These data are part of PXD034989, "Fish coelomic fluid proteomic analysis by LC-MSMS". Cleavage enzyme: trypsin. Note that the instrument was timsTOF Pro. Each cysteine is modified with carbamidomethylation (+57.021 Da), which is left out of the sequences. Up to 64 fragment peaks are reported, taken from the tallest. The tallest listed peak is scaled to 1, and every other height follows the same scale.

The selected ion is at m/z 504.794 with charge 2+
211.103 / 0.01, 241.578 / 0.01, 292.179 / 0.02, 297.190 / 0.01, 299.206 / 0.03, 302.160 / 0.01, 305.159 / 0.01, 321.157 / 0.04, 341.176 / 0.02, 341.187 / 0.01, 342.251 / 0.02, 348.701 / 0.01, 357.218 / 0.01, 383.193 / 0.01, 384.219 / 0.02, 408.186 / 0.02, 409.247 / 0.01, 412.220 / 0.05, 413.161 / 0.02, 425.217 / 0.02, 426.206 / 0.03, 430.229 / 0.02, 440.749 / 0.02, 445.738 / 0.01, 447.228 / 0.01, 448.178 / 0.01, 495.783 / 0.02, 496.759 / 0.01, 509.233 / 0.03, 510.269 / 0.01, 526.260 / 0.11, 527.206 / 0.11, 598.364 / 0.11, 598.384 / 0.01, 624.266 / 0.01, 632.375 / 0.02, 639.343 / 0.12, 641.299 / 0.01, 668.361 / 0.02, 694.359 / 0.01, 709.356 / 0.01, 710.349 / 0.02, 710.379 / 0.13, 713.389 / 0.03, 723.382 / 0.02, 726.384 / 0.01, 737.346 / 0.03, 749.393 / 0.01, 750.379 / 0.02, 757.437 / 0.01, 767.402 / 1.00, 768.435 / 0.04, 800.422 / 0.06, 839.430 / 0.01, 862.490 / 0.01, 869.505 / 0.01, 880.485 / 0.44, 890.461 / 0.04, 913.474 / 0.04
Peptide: KLGAITSYR
Confidence: almost certain
Modified residues: none | Monoisotopic mass: 1007.5764 Da | Matched intensity: 67% | Bonds covered: 6 of 8 | Measured neutral mass: 1007.573 Da
Fragment ions:
211.103 / 0.01 unknown, 241.578 / 0.01 unknown, 292.179 / 0.02 unknown, 297.190 / 0.01 unknown, 299.206 / 0.03 b3+, 302.160 / 0.01 unknown, 305.159 / 0.01 unknown, 321.157 / 0.04 y2-NH3+, 341.176 / 0.02 unknown, 341.187 / 0.01 unknown, 342.251 / 0.02 unknown, 348.701 / 0.01 unknown, 357.218 / 0.01 unknown, 383.193 / 0.01 unknown, 384.219 / 0.02 unknown, 408.186 / 0.02 y3-NH3+, 409.247 / 0.01 unknown, 412.220 / 0.05 unknown, 413.161 / 0.02 unknown, 425.217 / 0.02 y3+, 426.206 / 0.03 unknown, 430.229 / 0.02 unknown, 440.749 / 0.02 y8++, 445.738 / 0.01 unknown, 447.228 / 0.01 unknown, 448.178 / 0.01 unknown, 495.783 / 0.02 precursor-H2O++, 496.759 / 0.01 unknown, 509.233 / 0.03 y4-NH3+, 510.269 / 0.01 unknown, 526.260 / 0.11 y4+, 527.206 / 0.11 unknown, 598.364 / 0.11 unknown, 598.384 / 0.01 unknown, 624.266 / 0.01 unknown, 632.375 / 0.02 unknown, 639.343 / 0.12 y5+, 641.299 / 0.01 unknown, 668.361 / 0.02 unknown, 694.359 / 0.01 unknown, 709.356 / 0.01 unknown, 710.349 / 0.02 unknown, 710.379 / 0.13 y6+, 713.389 / 0.03 unknown, 723.382 / 0.02 unknown, 726.384 / 0.01 unknown, 737.346 / 0.03 unknown, 749.393 / 0.01 y7-H2O+, 750.379 / 0.02 y7-NH3+, 757.437 / 0.01 unknown, 767.402 / 1.00 y7+, 768.435 / 0.04 unknown, 800.422 / 0.06 unknown, 839.430 / 0.01 unknown, 862.490 / 0.01 unknown, 869.505 / 0.01 unknown, 880.485 / 0.44 y8+, 890.461 / 0.04 unknown, 913.474 / 0.04 unknown